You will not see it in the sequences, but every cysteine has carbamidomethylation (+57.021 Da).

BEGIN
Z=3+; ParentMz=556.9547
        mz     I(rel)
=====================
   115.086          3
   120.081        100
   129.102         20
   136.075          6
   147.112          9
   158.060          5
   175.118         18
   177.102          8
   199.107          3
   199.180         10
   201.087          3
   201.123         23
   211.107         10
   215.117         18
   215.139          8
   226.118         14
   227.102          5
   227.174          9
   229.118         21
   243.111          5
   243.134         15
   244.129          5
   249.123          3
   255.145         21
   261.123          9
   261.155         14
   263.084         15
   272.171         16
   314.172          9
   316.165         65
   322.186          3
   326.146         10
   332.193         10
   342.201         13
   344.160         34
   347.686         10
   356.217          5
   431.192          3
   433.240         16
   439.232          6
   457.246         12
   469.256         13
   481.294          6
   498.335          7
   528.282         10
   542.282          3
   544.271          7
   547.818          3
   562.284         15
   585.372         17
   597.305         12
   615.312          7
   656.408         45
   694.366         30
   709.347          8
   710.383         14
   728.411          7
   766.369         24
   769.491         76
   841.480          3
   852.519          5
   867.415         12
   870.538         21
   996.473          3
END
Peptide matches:
1. VELLEAFTGFETANK: very high, 99%
Mods: none | Formula: C76H117N17O25 | Theoretical neutral mass: 1667.8407 Da | Precursor error: +1.0 ppm | Share of listed intensity explained: 35% | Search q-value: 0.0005 | Measured neutral mass: 1667.842 Da | Residues the ladder does not order: V1-E2, L4-F7
Peak identities: 120.08: immonium F; 766.37: y7; 201.12: a2; 229.12: b2; 129.10: y1-H2O; 433.24: y4; 562.28: y5; 261.16: y2; 342.20: b3; 867.42: y8; 211.11: b2-H2O; 332.19: y3; 314.17: int. LEA; 147.11: y1; 709.35: y6; 544.27: y5-H2O; 356.22: int. ELL; 244.13: y2-NH3; 996.47: y9-H2O

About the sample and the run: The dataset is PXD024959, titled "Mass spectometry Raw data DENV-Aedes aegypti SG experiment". Organisms in this study: Aedes aegypti and Dengue virus. Enzyme used for proteolysis: trypsin.